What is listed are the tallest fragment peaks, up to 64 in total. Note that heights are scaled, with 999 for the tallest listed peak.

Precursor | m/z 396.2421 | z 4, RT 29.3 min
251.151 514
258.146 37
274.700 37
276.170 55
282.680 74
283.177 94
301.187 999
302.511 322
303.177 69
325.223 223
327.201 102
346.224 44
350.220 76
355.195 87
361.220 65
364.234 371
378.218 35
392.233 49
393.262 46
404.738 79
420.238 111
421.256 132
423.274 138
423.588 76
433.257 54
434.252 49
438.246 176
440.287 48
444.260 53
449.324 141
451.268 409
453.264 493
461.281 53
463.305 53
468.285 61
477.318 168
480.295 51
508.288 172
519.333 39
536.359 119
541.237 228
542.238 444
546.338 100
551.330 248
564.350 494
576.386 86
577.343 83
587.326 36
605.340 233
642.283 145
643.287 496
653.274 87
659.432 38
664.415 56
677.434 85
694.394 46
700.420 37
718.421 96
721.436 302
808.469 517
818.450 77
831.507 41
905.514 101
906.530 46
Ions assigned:
| m/z | ion |
|---|---|
| 301.187 | y3 |
| 808.469 | y8 |
| 251.151 | LH internal |
| 564.350 | b5 |
| 453.264 | y9++ |
| 451.268 | b4 |
| 364.234 | LHL internal |
| 302.511 | y9+++ |
| 721.436 | y7 |
| 551.330 | y5 |
| 605.340 | PSGILH internal |
| 438.246 | y4 |
| 477.318 | LHLI internal |
| 423.274 | a4 |
| 421.256 | GILH internal |
| 536.359 | a5 |
| 420.238 | y4-H2O |
| 905.514 | y9 |
| 546.338 | b5-H2O |
| 718.421 | b14++ |
| 283.177 | y3-H2O |
| 355.195 | IPSG internal |
| 677.434 | b6 |
| 404.738 | y8++ |
| 350.220 | VLH internal |
| 423.588 | y12+++ |
| 282.680 | b5++ |
| 361.220 | y7++ |
| 468.285 | PSGIL internal |
| 664.415 | y6 |
| 276.170 | y5++ |
| 433.257 | b4-H2O |
| 444.260 | y9-H2O++ |
| 461.281 | y13+++ |
| 463.305 | VLHL internal |
| 258.146 | SGI internal |
Ranking:
1. TVLHLIPSGILHPGK [99%]
Modifications: none | Formula: C74H124N20O18 | Calculated monoisotopic mass: 1580.9402 Da | Matched intensity: 70% | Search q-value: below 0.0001 | Measured neutral mass: 1580.939 Da | Residues the ladder does not order: T1-V2, P13-G14

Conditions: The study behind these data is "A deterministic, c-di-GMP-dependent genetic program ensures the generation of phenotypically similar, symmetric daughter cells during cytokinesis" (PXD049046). The sample was sourced from Myxococcus xanthus. Experimental condition: material: cells; treatment: biotin 100 µM and cephalexin 35 µg/ml; time: 4 h; medium: 1% CTT liquid medium; extract: streptavidin enrichment of biotinylated proteins, on-bead tryptic digest. Digestion was done with trypsin. The instrument in this experiment was Orbitrap Exploris 480; ions were fragmented by HCD.